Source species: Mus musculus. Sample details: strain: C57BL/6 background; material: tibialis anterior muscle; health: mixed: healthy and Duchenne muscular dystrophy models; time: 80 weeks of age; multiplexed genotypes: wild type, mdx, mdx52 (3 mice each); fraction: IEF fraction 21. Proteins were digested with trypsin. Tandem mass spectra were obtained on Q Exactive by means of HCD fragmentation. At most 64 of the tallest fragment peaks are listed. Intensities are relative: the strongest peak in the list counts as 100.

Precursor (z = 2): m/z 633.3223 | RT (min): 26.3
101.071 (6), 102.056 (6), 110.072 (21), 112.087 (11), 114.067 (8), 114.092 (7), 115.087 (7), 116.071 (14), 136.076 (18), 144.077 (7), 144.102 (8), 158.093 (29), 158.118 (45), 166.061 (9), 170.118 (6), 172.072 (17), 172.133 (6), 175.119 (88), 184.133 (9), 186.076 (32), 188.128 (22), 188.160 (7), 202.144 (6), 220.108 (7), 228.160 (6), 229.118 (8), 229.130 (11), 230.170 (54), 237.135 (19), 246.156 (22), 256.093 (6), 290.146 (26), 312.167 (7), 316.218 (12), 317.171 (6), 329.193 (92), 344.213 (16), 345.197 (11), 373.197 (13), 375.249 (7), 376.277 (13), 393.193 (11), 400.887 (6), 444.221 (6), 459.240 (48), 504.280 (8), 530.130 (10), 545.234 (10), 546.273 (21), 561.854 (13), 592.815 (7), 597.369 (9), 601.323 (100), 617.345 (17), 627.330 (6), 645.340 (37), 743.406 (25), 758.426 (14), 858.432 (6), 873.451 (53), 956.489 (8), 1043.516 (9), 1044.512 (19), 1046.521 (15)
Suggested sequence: (+229.16)-NDSVLDM(+15.99)AR (very high)
Modified residues: a TMT 6/10/11-plex tag on the N-terminus and oxidation on M7 | Chemical formula: C48[13C]4H89N14[15N]O19S | Calculated mass: 1264.6284 Da | Mass error: +1.3 ppm | Explained intensity: 58% | Backbone bonds with an ion: 8 of 8 | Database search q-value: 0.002 | Protein's organism: Mus musculus | Precursor neutral mass: 1264.630 Da
Peak assignments:
101.071 6 none
102.056 6 none
110.072 21 none
112.087 11 Imm-R-NH3
114.067 8 none
114.092 7 none
115.087 7 none
116.071 14 none
136.076 18 none
144.077 7 none
144.102 8 none
158.093 29 y1-NH3
158.118 45 none
166.061 9 none
170.118 6 none
172.072 17 none
172.133 6 none
175.119 88 y1
184.133 9 none
186.076 32 none
188.128 22 none
188.160 7 none
202.144 6 none
220.108 7 none
228.160 6 none
229.118 8 none
229.130 11 y2-NH3
230.170 54 cleaved tag
237.135 19 none
246.156 22 y2
256.093 6 none
290.146 26 none
312.167 7 none
316.218 12 a1
317.171 6 none
329.193 92 y3-CH4SO
344.213 16 b1
345.197 11 none
373.197 13 none
375.249 7 none
376.277 13 none
393.193 11 y3
400.887 6 none
444.221 6 y4-CH4SO
459.240 48 b2
504.280 8 none
530.130 10 none
545.234 10 none
546.273 21 b3
561.854 13 none
592.815 7 none
597.369 9 none
601.323 100 precursor-CH4SO²⁺
617.345 17 a4
627.330 6 b4-H2O
645.340 37 b4
743.406 25 y7-CH4SO
758.426 14 b5
858.432 6 y8-CH4SO
873.451 53 b6
956.489 8 b7-CH4SO
1043.516 9 none
1044.512 19 none
1046.521 15 none